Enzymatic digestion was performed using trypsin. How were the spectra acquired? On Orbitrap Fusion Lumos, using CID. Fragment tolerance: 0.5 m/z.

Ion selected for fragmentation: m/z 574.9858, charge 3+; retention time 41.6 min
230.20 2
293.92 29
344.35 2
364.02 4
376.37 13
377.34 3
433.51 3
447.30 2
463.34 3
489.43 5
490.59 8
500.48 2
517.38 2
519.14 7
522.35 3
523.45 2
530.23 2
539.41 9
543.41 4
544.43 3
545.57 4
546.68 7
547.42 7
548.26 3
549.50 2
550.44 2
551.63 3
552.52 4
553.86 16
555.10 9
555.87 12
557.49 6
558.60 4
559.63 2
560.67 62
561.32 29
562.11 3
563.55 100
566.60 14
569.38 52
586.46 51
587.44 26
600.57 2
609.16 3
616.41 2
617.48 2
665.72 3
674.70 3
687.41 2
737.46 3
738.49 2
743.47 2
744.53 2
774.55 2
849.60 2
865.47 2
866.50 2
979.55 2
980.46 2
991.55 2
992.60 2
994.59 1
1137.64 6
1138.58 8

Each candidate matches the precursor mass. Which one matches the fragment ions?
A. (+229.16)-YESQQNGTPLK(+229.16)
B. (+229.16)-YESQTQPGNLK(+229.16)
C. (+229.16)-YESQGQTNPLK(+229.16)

Candidate A. Match counts for b and y ions: 15 for A, 7 for B and 10 for C.

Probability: 0.99
Fragment annotation: 560.67 (b8-H2O^2+), 586.46 (y3), 293.92 (y3^2+), 587.44 (y3 iso1), 376.37 (y1), 490.59 (b6^2+), 1137.64 (b8), 489.43 (y2), 377.34 (y1 iso1), 522.35 (b2), 674.70 (b10^2+), 433.51 (b5^2+), 737.46 (b4), 687.41 (y4), 865.47 (b5), 744.53 (y5), 979.55 (b6)